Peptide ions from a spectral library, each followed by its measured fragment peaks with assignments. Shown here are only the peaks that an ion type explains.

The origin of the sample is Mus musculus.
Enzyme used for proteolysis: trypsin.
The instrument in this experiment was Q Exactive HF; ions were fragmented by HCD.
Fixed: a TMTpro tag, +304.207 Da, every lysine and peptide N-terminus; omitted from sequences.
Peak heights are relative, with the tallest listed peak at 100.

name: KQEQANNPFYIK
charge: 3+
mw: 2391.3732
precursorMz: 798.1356
moz: [136.076, 217.134, 245.129, 305.215, 369.263, 408.193, 451.321, 497.814, 561.845, 564.407, 597.363, 654.385, 702.893, 711.407, 727.471, 737.522, 759.934, 792.459, 824.956, 833.467, 865.579, 874.540, 971.594, 1085.634, 1122.683, 1193.719, 1307.761, 1421.804]
relInt: [11, 17, 21, 32, 6, 17, 100, 19, 31, 64, 19, 38, 17, 82, 65, 8, 13, 5, 13, 11, 6, 21, 60, 6, 10, 7, 13, 11]
assignment: ["Imm-Y", "internal PF-CO", "internal PF", "whole tag", "b1^2", "internal PFY", "y1", "b3^2", "b4^2", "y2", "b5^2", "b6^2", "b7-NH3^2", "b7^2", "y3", "b1", "b8^2", "precursor-NH3^3", "b9-NH3^2", "b9^2", "b2", "y4", "y5", "y6", "b4", "b5", "b6", "b7"]
P(correct): 99%

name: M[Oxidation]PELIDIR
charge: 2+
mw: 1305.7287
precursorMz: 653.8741
moz: [158.093, 175.119, 201.124, 227.103, 229.119, 270.193, 271.177, 288.203, 305.215, 340.187, 386.205, 403.230, 452.251, 568.299, 614.349, 621.874, 629.400, 678.347, 727.433, 791.432, 840.517, 855.496, 955.545, 1019.545]
relInt: [3, 19, 2, 4, 1, 1, 5, 100, 3, 4, 1, 1, 7, 3, 7, 21, 5, 2, 6, 2, 2, 10, 17, 2]
assignment: ["y1-NH3", "y1", "internal ID-CO", "internal PE", "internal ID", "y2-H2O", "y2-NH3", "y2", "whole tag", "internal PEL", "y3-NH3", "y3", "b1", "internal PELID", "b3-CH4SO", "precursor-CH4SO^2", "y5", "b3", "b4-CH4SO", "b4", "b5-CH4SO", "y7", "b6-CH4SO", "b6"]
P(correct): 99%